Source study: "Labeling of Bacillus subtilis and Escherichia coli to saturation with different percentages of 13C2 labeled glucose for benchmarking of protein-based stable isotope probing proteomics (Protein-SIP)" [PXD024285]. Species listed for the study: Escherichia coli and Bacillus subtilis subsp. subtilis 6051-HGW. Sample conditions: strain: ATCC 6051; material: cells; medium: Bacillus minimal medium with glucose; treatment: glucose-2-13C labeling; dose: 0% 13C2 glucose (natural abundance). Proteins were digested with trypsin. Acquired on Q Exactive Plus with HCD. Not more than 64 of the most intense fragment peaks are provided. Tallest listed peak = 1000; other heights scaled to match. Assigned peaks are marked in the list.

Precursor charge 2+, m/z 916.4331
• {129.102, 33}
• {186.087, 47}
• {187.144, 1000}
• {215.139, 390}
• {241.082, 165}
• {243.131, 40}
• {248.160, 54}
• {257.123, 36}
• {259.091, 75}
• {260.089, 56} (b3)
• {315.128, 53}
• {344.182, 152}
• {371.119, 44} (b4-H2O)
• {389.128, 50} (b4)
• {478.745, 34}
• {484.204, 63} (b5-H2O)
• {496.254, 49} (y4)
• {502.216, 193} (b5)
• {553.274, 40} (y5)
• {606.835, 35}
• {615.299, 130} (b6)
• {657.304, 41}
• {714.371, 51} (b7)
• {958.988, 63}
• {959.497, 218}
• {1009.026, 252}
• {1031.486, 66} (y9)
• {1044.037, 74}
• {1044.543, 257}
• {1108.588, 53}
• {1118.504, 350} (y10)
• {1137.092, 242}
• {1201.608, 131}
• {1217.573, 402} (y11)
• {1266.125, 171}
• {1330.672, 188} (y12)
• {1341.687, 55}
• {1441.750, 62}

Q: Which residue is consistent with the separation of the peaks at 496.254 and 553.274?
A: The peaks are 57.020 apart, matching glycine (G) with residue mass 57.021.

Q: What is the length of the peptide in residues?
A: Length: 17 residues.

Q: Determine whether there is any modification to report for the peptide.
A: No, none.

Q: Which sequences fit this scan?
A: SGDELIVSSDLYGGTYR (90%)

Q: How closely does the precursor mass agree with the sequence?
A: The theoretical value, m/z 916.4391, yields a relative error of -6.5 ppm.

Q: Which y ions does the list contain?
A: y4, y5, y9, y10, y11 and y12.

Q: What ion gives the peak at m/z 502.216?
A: The annotation at m/z 502.216 is b5, which stands for the first 5 residues (SGDEL), charge 1+.

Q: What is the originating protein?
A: Cystathionine gamma-synthase/O-acetylhomoserine (thiol)-lyase (metI, O31631, Bacillus subtilis), residues 89 to 105.